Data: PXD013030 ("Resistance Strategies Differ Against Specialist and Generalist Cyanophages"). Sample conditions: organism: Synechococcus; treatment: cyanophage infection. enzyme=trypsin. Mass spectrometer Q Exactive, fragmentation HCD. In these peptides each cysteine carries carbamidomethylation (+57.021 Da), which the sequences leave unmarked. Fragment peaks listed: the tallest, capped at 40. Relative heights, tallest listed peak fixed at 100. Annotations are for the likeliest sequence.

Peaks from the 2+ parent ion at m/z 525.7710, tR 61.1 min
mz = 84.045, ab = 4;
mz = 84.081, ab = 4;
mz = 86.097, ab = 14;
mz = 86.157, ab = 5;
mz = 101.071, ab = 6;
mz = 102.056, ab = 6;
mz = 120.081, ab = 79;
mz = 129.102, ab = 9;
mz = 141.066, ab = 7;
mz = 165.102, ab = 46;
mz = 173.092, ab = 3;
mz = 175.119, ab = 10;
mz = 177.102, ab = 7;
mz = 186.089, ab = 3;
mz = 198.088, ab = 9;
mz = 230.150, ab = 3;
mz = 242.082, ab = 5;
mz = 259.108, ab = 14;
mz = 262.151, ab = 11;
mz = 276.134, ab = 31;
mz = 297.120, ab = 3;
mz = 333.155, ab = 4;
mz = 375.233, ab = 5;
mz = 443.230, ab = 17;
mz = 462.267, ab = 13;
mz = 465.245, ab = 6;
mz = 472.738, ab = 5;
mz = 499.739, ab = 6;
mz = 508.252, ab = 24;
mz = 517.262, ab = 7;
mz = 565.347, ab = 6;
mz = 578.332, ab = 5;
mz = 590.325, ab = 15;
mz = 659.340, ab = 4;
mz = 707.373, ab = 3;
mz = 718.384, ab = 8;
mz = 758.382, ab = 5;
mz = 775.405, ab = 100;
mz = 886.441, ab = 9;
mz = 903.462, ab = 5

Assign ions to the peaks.
y1 at 175.12, y2 at 262.15, y3 at 375.23, y4 at 462.27, y5 at 590.33, y6 at 718.38, y7 at 775.41, y8 at 903.46, b2 at 276.13, b3 at 333.16, y7-NH3 at 758.38, y8-NH3 at 886.44, y8-H2O^2+ at 443.23, b2-NH3 at 259.11, int(QG) at 186.09, immonium Q-NH3 at 84.05, immonium L/I at 86.10, immonium Q at 101.07, immonium F at 120.08

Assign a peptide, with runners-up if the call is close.
FQGQQSISR (99%)

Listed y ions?
y1, y2, y3, y4, y5, y6, y7 and y8.